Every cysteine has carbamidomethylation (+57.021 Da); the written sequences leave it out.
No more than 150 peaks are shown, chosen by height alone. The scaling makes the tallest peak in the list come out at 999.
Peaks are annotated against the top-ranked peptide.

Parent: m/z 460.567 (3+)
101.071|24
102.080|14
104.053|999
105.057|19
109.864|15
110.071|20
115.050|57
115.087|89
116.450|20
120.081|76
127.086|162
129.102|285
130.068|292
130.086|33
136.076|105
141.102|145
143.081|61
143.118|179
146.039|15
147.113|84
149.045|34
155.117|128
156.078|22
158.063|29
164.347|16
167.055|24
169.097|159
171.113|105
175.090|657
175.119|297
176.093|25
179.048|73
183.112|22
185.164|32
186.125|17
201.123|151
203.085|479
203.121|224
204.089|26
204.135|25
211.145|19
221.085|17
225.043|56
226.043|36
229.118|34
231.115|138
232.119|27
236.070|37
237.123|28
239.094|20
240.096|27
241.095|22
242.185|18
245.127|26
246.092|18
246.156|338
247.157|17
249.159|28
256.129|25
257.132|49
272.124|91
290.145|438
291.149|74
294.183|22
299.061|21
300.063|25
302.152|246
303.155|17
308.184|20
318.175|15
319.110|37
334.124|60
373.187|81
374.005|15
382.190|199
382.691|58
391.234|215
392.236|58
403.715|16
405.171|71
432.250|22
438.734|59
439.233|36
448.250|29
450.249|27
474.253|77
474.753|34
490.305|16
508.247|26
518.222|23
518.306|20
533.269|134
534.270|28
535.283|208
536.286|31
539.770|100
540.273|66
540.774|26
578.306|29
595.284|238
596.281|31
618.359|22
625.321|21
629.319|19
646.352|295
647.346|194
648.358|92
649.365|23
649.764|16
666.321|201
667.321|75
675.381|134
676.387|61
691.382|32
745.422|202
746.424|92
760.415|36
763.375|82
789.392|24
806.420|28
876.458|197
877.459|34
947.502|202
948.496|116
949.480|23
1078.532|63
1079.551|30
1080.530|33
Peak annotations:
imm. M	104.053
imm. M isotope	105.057
internal-AV-CO	143.118
internal-AV	171.113
a2+	175.090
y1+	175.119
a2+ isotope	176.093
b2+	203.085
internal-VM-CO	203.121
b2+ isotope	204.089
internal-VM	231.115
internal-VM isotope	232.119
internal-IK	242.185
y2+	290.145
y2+ isotope	291.149
b3+	302.152
b3+ isotope	303.155
internal-MAM	334.124
internal-AVMA	373.187
y3+	405.171
y7++	438.734
y7++ isotope	439.233
y8++	474.253
y8++ isotope	474.753
y4+	533.269
y4+ isotope	534.270
y9++	539.770
y9++ isotope	540.273
y9++ 2nd isotope	540.774
y5-NH3+	629.319
y5+	646.352
y6+	745.422
y6+ isotope	746.424
y7+	876.458
y7+ isotope	877.459
y8+	947.502
y9+	1078.532
Top candidate: MAVMAMVIKDDR
Confidence: 99%
PTMs: none
Calculated monoisotopic mass: 1378.6771 Da
Explained intensity: 50%
Order taken from the database: M1-A2

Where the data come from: The sample was sourced from Homo sapiens. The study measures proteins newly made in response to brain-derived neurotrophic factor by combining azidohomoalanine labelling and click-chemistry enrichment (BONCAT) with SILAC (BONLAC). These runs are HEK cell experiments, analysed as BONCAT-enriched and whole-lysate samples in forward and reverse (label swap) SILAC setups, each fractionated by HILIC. The sample: material: cultured cells; fraction: HILIC fraction 8. Digestion enzyme: trypsin. The spectra were recorded with HCD fragmentation.